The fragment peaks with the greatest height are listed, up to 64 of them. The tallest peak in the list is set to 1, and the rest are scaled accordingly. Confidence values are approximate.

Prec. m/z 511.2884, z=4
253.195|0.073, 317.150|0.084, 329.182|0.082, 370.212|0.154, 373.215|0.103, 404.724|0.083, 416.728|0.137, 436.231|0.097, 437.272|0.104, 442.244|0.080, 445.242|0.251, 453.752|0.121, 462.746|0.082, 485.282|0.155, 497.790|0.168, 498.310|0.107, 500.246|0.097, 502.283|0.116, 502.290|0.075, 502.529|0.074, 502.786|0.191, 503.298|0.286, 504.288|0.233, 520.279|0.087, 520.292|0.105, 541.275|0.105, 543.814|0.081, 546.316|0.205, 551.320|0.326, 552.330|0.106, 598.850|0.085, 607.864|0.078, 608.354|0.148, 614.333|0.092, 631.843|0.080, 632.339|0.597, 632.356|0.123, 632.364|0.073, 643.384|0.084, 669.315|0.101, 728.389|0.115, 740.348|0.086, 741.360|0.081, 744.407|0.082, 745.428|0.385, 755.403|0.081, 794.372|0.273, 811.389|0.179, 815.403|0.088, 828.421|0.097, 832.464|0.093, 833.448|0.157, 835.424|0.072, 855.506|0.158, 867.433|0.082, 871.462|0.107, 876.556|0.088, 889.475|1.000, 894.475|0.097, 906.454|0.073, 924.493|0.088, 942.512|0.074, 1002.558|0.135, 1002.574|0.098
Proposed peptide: QEAKTQAALVLGSLEARKE (confident, 99%)
Mods: none; Elemental formula: C87H152N26O30; Monoisotopic mass: 2041.1168 Da; Matched intensity: 53%; Backbone bonds with an ion: 10 of 18; Taxon: Mus musculus; Precursor neutral mass: 2041.124 Da
Assignments: 503.298 (y4), 632.339 (y5 +E), 745.428 (y6 +L), 373.215 (y6++), 832.464 (y7 +S), 416.728 (y7++), 889.475 (y8 +G), 445.242 (y8++), 1002.558 (y9 +L), 551.320 (y10++ +V), 607.864 (y11++ +L), 643.384 (y12++ +A), 828.421 (b8), 632.364 (b18+++), 485.282 (y4-H2O), 614.333 (y5-H2O), 728.389 (y6-NH3), 871.462 (y8-H2O), 436.231 (y8-H2O++), 598.850 (y11-H2O++), 669.315 (b6-NH3), 740.348 (b7-NH3), 811.389 (b8-NH3), 924.493 (b9-NH3), 462.746 (b9-NH3++), 329.182 (internal EAK)

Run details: The sample under study is from Mus musculus. Conditions of this sample: material: liver; extract: endogenous peptide extract. No digest: the peptides were measured without adding a protease. The peptides were measured on timsTOF HT.